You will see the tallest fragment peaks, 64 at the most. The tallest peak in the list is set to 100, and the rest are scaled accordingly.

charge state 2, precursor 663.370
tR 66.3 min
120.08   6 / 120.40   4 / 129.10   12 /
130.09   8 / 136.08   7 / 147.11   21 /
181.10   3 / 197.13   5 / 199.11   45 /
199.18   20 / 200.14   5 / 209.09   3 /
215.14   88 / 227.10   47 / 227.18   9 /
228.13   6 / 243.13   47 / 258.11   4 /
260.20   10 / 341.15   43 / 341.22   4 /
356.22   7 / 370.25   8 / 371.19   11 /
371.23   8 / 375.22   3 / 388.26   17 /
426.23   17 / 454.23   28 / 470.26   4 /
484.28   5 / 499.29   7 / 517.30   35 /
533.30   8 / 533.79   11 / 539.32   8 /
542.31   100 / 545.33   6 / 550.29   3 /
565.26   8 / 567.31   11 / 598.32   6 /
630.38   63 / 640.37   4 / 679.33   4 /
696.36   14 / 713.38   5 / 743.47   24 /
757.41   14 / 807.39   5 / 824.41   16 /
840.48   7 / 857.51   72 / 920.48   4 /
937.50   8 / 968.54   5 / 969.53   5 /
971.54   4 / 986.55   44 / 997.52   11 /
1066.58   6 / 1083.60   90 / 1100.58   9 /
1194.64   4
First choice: IEPENILEQLK
Chance of being right: 99%
Elemental formula: C59H100N14O20 | Calculated mass: 1324.7238 Da | Explained intensity: 88% | From protein: Aspartokinase (dapG, A0A857DH77) | Location: 121-131 | Organism: Dehalobacter restrictus
Fragment matches: y1 147.11; y2 260.20; y3 388.26; y4 517.30; y5 630.38; y6 743.47; y7 857.51; y8 986.55; y9 1083.60; y9^2 542.31; b2 243.13; b6 696.36; y1-18 129.10; y1-17 130.09; y3-18 370.25; y3-17 371.23; y4-18 499.29; y7-17 840.48; y8-18 968.54; y8-17 969.53; y9-17 1066.58; y9-18^2 533.30; y9-17^2 533.79; y10-18 1194.64; y10-17^2 598.32; b5-18 565.26; b6-17 679.33; b8-18 920.48; a2 215.14; internal-EP-28 199.11; internal-IL-28 199.18; internal-NI-28 200.14; internal-EP-18 209.09; internal-EP 227.10; internal-IL 227.18; internal-NI 228.13; internal-EQ 258.11; internal-PEN 341.15; internal-NIL 341.22; internal-ILE 356.22; internal-LEQ 371.19; internal-PENI 454.23; internal-ENIL 470.26; internal-ILEQ 484.28; internal-PENIL 567.31

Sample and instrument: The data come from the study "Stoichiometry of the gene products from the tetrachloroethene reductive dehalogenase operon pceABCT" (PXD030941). The sample material stems from Dehalobacter restrictus. Protease for the digest: trypsin. The spectra come from Orbitrap Exploris 480, and fragmentation was by HCD.